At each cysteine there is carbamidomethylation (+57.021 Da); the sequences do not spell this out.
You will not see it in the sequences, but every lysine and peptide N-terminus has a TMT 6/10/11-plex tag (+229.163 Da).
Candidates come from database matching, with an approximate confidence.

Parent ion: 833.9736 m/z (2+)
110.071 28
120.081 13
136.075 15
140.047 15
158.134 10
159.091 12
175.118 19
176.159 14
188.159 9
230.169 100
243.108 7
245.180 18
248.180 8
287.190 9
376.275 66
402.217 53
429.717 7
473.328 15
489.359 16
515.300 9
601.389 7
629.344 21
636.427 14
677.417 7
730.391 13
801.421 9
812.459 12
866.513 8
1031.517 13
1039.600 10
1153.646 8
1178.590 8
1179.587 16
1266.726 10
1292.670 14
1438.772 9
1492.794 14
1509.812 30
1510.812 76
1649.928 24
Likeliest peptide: GDLNTATEFLK
Estimated confidence: 0.99
Chemical formula: C69[13C]8H125N15[15N]2O23
Monoisotopic mass: 1665.9343 Da
Error: -1.0 ppm
Intensity explained: 46%
Bonds covered: 9 of 10
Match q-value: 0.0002
Precursor neutral mass: 1665.933 Da
Order not fixed by the main ion series: T7-E8
Marked peaks: 230.169 cleaved tag; 376.275 y1; 402.217 b2; 629.344 b4; 489.359 y2; 636.427 y3; 120.081 F immonium; 730.391 b5; 1031.517 b8; 801.421 b6; 515.300 b3; 287.190 b1; 1178.590 b9; 866.513 y5

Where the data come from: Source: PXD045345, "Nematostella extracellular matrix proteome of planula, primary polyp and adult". Species of origin: Nematostella vectensis. Sample details: material: decellularized mesoglea (extracellular matrix). Digestion was done with trypsin. Mass spectrometer used: Q Exactive.